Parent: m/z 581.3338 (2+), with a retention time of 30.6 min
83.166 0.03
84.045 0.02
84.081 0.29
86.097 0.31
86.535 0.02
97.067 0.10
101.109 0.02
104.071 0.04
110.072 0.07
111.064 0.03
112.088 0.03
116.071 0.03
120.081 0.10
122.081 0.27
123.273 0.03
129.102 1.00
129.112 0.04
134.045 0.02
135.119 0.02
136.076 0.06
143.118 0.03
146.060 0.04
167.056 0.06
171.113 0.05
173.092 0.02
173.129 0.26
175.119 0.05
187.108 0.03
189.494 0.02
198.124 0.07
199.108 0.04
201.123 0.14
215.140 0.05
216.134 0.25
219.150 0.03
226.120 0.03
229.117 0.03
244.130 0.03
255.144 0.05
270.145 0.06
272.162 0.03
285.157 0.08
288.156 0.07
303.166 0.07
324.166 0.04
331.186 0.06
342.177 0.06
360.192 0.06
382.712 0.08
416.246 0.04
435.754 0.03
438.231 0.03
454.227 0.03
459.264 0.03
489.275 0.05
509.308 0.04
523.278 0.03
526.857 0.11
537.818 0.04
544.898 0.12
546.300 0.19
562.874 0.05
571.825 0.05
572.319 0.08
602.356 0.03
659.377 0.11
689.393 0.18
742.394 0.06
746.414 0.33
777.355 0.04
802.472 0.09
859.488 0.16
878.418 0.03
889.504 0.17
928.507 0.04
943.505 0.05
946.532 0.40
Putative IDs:
#1 SKSISISVARGG (confidence 0.99)
Formula: C48H88N16O17; Monoisotopic mass: 1160.6513 Da; Error: +1.5 ppm; Intensity explained: 41%; Bonds covered: 8 of 11; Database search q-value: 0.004; Organism: Homo sapiens; Measured neutral mass: 1160.653 Da; Order not shown by the fragments: A9-G12
Peak assignments:
  946.532 y10+
  746.414 y8+
  86.097 immonium L/I
  84.081 immonium K-NH3
  216.134 b2+
  546.300 y6+
  859.488 y9+
  659.377 y7+
  802.472 b8+
  285.157 b3-H2O+
  572.319 precursor-H2O++
  198.124 b2-H2O+
  288.156 internal SIS
  303.166 b3+
  360.192 y4+
  270.145 internal SIS-H2O
  928.507 y10-H2O+
  129.112 immonium R
  199.108 b2-NH3+
  537.818 y11++
  416.246 b4+
  459.264 y5+
  112.088 immonium R-NH3
  101.109 immonium K

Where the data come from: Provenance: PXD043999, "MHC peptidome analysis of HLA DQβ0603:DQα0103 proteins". The sample under study is from Homo sapiens. The sample: material: EBV-transformed B cell line, HLA-DQ peptidome. The peptides were measured without protease digestion. The fragmentation method was HCD, and the measurements were made on Q Exactive.